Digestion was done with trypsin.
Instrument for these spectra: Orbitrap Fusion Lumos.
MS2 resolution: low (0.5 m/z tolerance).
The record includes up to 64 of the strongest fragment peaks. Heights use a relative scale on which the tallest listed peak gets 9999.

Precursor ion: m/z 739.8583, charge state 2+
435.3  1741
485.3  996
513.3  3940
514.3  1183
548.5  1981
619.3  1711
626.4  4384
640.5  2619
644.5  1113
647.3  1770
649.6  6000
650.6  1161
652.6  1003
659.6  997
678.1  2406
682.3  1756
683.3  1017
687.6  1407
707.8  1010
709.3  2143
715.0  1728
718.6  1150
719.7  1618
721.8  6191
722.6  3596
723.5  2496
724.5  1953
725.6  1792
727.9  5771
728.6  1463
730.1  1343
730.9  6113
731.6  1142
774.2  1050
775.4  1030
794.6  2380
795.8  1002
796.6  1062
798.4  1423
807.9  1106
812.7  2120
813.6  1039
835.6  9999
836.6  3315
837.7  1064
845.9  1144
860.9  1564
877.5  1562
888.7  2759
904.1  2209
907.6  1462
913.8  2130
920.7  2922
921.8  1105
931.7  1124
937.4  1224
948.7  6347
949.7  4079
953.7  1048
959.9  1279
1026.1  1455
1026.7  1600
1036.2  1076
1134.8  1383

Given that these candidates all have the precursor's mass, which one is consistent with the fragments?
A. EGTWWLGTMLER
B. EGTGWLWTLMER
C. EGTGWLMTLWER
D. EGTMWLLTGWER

B

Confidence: firm
Fragment matches: 435.3 is y3, 513.3 is b5-H2O, 514.3 is b5-H2O isotope, 548.5 is y4, 626.4 is b6-H2O, 644.5 is b6, 649.6 is y5, 650.6 is y5 isotope, 730.9 is precursor-H2O++, 835.6 is y6, 836.6 is y6 isotope, 931.7 is b8 or y7-NH3, 948.7 is y7, 949.7 is y7 isotope, 1026.7 is b9-H2O, 1134.8 is y8